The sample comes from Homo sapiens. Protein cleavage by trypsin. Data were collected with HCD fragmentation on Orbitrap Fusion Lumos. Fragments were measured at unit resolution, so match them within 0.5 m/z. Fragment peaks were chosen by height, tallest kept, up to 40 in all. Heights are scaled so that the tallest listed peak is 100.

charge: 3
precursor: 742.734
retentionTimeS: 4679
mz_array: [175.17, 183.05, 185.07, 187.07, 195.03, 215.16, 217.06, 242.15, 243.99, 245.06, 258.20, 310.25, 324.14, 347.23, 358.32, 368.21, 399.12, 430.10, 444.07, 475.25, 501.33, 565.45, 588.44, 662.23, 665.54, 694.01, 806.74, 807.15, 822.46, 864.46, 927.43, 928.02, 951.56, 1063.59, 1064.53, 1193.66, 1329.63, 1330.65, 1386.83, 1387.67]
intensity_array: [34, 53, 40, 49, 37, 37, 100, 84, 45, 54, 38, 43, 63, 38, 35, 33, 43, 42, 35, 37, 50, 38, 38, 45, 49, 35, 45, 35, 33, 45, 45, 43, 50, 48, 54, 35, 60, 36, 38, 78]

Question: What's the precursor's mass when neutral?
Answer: The m/z less the proton mass (1.00728), all multiplied by 3, is 2225.180 Da.

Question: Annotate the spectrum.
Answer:
y1 +R: 175.17
y3 +TA: 347.23
y4 +K: 475.25
y5 +L: 588.44
y6++ +F: 368.21
y7 +S: 822.46
y9 +LQ: 1063.59
y11 +HE: 1329.63
y11++: 665.54
y11+++: 444.07
y12 +G: 1386.83
y12++: 694.01
y14++ +LL: 807.15
y17++ +GAL: 927.43
b2 +DE: 245.06
b4 +QG: 430.10
b5 +A: 501.33
a2: 217.06
y11 13C: 1330.65

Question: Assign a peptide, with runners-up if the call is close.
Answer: DEQGALLLGHELQSFLKTAR
Posterior probability: 99%
Next best: none in contention